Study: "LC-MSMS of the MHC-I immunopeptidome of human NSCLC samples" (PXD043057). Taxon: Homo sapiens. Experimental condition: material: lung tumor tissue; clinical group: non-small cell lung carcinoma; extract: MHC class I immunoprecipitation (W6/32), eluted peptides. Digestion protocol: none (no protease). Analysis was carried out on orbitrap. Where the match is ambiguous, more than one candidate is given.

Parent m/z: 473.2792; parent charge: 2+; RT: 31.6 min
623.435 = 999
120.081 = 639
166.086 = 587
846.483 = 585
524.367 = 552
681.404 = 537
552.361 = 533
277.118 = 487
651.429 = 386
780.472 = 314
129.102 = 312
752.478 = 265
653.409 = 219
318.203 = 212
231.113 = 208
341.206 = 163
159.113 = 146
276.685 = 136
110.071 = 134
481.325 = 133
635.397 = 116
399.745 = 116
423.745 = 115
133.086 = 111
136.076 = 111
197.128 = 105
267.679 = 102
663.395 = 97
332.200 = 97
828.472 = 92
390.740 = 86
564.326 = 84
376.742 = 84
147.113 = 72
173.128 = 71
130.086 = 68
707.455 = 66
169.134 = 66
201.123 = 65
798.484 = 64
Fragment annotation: 166.086 [y1 +F]; 846.483 [y7]; 423.745 [y7++]; 197.128 [b2 +VP]; 481.325 [b4 +RK]; 552.361 [b5 +A]; 276.685 [b5++]; 651.429 [b6 +V]; 780.472 [b7 +E]; 390.740 [b7++]; 277.118 [y2-H2O]; 828.472 [y7-H2O]; 267.679 [b5-H2O++]; 169.134 [a2]; 524.367 [a5]; 623.435 [a6]; 752.478 [a7]; 681.404 [PRKAVE internal]; 120.081 [imm. F]
Peptide call: VPRKAVEF (99%)
PTMs: none; Formula: C44H72N12O11; Monoisotopic mass: 944.5444 Da; Bond coverage: 6 of 7; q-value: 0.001; Protein: Coronin-7 (CORO7, P57737); Residues: 345-352; Species: Homo sapiens; Neutral mass: 944.544 Da